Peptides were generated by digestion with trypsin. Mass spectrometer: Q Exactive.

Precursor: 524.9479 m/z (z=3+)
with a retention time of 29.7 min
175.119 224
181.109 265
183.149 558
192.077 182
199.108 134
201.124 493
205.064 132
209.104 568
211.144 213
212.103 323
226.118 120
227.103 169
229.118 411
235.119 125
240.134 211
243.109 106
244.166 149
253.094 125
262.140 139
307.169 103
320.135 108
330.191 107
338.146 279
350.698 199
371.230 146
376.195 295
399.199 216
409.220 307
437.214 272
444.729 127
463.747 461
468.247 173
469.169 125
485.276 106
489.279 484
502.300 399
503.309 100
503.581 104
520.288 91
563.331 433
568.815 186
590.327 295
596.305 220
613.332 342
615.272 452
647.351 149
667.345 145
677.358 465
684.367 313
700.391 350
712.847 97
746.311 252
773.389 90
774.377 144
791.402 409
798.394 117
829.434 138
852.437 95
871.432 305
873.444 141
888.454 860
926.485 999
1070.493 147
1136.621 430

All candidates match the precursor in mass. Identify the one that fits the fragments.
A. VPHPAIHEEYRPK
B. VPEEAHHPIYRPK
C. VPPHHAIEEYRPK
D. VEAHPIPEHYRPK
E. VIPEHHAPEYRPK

D fits best.

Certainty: 99%
Assigned peaks: a(2) (201.124), b(2) (229.118), y(2) (244.166), int EAH-H2O (320.135), int EAH (338.146), y(5)++ (350.698), a(4) (409.220), b(4) (437.214), y(7)++ (463.747), y(8)++ (520.288), y(4) (563.331), y(9)++ (568.815), b(6) (647.351), y(5) (700.391), y(6) (829.434), b(8) (873.444), y(7) (926.485), y(9) (1136.621)